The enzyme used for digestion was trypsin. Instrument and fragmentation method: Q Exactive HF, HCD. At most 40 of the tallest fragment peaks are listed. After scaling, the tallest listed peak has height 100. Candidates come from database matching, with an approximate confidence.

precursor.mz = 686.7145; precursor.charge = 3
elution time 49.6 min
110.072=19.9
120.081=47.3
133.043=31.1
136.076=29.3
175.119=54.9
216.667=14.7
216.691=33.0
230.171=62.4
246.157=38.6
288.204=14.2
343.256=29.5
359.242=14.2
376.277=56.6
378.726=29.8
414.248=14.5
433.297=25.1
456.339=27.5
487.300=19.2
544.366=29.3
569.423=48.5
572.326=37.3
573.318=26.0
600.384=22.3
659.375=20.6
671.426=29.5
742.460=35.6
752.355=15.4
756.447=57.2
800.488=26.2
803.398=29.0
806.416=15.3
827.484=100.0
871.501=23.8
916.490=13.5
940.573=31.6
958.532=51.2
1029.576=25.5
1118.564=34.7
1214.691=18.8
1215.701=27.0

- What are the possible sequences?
  (tmt)-VGADLAALC(cam)SEAALQAIR [99%]

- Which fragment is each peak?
  133.043: C(cam) immonium | 175.119: y(1) | 230.171: cleaved tag | 288.204: y(2) | 359.242: y(3) | 487.300: y(4) | 572.326: b(4) | 600.384: y(5) | 671.426: y(6) | 742.460: y(7) | 756.447: b(6) | 827.484: b(7) | 871.501: y(8) | 940.573: b(8) | 958.532: y(9) | 1118.564: y(10)

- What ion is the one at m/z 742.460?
  The peak at m/z 742.460 comes from y(7), that is, the last 7 residues (AALQAIR), charge 1+.

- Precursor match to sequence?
  The m/z should be 686.7120 in theory, so the error is +3.6 ppm.